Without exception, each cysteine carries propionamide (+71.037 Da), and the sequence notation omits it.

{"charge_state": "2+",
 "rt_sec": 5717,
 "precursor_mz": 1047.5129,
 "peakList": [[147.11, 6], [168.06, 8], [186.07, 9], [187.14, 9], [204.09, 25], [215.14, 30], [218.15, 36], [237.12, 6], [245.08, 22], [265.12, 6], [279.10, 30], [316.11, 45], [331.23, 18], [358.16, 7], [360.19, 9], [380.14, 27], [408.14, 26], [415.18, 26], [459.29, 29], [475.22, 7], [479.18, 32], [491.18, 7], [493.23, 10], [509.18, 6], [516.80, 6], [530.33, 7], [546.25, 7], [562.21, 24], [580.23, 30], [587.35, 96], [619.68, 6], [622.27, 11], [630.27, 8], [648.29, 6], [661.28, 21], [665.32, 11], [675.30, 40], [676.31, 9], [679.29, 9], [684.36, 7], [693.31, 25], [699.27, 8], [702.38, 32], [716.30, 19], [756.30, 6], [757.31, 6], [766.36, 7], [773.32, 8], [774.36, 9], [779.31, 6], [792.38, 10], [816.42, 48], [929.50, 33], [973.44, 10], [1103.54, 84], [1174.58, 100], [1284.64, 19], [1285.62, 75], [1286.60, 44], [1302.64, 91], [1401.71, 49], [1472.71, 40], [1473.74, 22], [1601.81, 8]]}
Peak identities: [(147.11, "y1"), (218.15, "y2"), (331.23, "y3"), (459.29, "y4"), (530.33, "y5"), (587.35, "y6"), (702.38, "y7"), (816.42, "y8"), (929.50, "y9"), (1103.54, "y10"), (1174.58, "y11"), (1302.64, "y12"), (1401.71, "y13"), (1601.81, "y15"), (215.14, "b2"), (493.23, "b4"), (622.27, "b5"), (693.31, "b6"), (792.38, "b7"), (684.36, "y7-H2O"), (1284.64, "y12-H2O"), (1285.62, "y12-NH3"), (360.19, "b3-H2O"), (475.22, "b4-H2O"), (675.30, "b6-H2O"), (774.36, "b7-H2O"), (973.44, "b9-H2O"), (187.14, "a2"), (665.32, "a6"), (237.12, "int. TY-CO"), (245.08, "int. DE"), (265.12, "int. TY"), (279.10, "int. YD"), (316.11, "int. DEA"), (380.14, "int. TYD"), (408.14, "int. YDE"), (415.18, "int. DEAV"), (479.18, "int. YDEA"), (509.18, "int. TYDE")]
Suggested sequence: LTYDEAVQACLNDGAQIAK, probability 99%
Modified residues: only the fixed ones | Calculated mass: 2093.0099 Da | Precursor error: +0.6 ppm | Bonds covered: 16 of 18 | Precursor neutral mass: 2093.011 Da | Stretches of unproven order: L1-T2, Y3-D4

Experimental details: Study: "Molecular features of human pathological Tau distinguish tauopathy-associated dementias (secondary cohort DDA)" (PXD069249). The sample material stems from Homo sapiens. Recorded for this sample: material: brain tissue, Brodmann area 39; extract: sarkosyl-insoluble fraction; clinical group: corticobasal degeneration. Digestion: trypsin. Instrument = Q Exactive HF; fragmentation = HCD.